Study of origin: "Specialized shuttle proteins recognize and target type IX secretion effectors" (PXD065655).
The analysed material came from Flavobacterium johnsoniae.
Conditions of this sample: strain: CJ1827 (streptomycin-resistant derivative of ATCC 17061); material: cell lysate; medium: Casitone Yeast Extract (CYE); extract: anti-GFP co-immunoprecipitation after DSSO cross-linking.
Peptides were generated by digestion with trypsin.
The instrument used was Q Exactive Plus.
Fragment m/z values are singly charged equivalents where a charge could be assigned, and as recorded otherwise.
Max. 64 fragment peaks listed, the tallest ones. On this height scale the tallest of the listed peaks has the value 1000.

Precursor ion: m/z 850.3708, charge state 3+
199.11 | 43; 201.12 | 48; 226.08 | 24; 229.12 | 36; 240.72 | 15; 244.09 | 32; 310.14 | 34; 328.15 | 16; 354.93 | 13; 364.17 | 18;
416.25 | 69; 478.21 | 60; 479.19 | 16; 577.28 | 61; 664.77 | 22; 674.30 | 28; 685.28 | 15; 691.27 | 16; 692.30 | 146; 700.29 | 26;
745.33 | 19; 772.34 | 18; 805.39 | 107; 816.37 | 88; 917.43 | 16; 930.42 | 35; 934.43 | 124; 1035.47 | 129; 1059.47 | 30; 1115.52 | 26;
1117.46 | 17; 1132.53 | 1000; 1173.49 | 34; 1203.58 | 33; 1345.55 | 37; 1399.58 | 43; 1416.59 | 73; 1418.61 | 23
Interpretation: VEDKSDAANEN(+0.98)GDAPTEIDVNGC(+57.02)K
Posterior probability: 50%
Not ruled out: VEDKSDAANENGDAPTEIDVNGC(+57.02)K as its M+1 isotope - 40%
Protein match: Conserved repeat domain protein (Fjoh_3952, A5FCV7)
Residues: 3069-3092
Taxon: Flavobacterium johnsoniae
Annotation (best match): 199.11 (internal PT); 201.12 (a2); 226.08 (internal NE-H2O); 229.12 (b2); 244.09 (internal NE); 310.14 (internal PTE-H2O); 328.15 (internal PTE); 364.17 (y3); 478.21 (y4); 577.28 (y5); 664.77 (b13-H2O++); 674.30 (b6); 692.30 (y6); 700.29 (b14-H2O++); 745.33 (b7); 805.39 (y7); 816.37 (b8); 930.42 (b9); 934.43 (y8); 1035.47 (y9); 1059.47 (b10); 1115.52 (y10-NH3); 1132.53 (y10); 1203.58 (y11)